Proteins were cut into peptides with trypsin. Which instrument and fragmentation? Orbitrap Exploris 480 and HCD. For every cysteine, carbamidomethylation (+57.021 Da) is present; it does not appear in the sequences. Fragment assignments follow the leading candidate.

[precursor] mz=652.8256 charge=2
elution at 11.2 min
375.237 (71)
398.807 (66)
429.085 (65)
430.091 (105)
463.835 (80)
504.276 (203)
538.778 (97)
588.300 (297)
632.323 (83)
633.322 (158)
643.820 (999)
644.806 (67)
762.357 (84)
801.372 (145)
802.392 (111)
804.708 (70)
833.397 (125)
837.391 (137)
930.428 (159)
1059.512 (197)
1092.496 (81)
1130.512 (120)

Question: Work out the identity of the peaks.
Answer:
mz,ion
375.237,y3
504.276,y4
633.322,y5
762.357,y6
833.397,y7
538.778,y9 2+
588.300,y10 2+
801.372,b7
930.428,b8
1130.512,b10
1059.512,y9-NH3
643.820,prec-H2O 2+

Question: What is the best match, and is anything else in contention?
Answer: {"EVSRAEEELSR": 0.99}

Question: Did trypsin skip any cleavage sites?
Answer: Uncut after R4; total 1.

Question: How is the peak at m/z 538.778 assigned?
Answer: For m/z 538.778, the assignment is y9 2+: the last 9 residues (SRAEEELSR), charge 2+.

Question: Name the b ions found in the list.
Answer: b7, b8 and b10.

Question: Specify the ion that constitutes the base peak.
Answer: m/z 643.820 is labelled prec-H2O 2+, which refers to the whole peptide after loss of water.